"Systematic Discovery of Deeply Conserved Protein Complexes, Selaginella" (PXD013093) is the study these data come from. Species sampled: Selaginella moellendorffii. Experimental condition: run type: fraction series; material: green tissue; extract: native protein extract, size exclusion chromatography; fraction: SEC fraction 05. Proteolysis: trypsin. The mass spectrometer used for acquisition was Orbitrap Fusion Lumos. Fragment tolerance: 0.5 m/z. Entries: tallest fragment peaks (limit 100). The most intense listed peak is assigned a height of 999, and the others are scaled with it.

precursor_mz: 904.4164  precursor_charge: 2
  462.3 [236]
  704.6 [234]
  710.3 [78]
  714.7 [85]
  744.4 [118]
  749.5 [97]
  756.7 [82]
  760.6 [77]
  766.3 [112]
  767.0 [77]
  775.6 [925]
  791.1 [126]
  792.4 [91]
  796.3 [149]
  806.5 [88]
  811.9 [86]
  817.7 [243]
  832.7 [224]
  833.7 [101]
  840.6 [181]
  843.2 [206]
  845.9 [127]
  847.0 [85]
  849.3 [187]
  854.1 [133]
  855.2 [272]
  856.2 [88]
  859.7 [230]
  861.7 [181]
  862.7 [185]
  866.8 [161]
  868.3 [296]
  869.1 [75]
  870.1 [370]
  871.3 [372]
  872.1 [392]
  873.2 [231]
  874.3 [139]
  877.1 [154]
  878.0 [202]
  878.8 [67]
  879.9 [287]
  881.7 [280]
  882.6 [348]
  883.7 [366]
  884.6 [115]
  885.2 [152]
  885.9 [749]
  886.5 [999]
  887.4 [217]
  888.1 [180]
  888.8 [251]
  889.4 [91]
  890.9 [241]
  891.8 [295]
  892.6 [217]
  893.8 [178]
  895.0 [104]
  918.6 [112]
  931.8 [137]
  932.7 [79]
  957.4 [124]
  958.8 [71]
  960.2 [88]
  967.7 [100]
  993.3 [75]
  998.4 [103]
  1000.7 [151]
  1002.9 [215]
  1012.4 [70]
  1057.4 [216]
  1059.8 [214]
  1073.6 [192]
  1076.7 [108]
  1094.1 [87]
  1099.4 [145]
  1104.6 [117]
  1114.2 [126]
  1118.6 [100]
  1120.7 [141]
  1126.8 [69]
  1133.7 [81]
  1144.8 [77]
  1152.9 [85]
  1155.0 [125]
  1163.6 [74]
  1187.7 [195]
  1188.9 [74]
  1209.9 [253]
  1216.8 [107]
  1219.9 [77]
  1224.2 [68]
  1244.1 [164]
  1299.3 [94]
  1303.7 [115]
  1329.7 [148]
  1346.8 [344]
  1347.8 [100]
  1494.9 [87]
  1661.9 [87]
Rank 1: SSESDDQQVQEISVEK
Assignment confidence: 90%
PTMs: none
Precursor error: +3.5 ppm
Share of listed intensity explained: 14%
Observed mass: 1806.818 Da
Stretches of unproven order: E3-D6, E11-I12, S13-E15
Assignments:
mz,ion
704.6,y6
749.5,b7
817.7,y14++
832.7,y7
833.7,y7 13C
931.8,y8
932.7,y8 13C
958.8,b9-H2O
1059.8,y9
1104.6,b10
1187.7,y10
1188.9,y10 13C
1216.8,b11-NH3
1329.7,b12-NH3
1346.8,b12
1347.8,b12 13C
1661.9,b15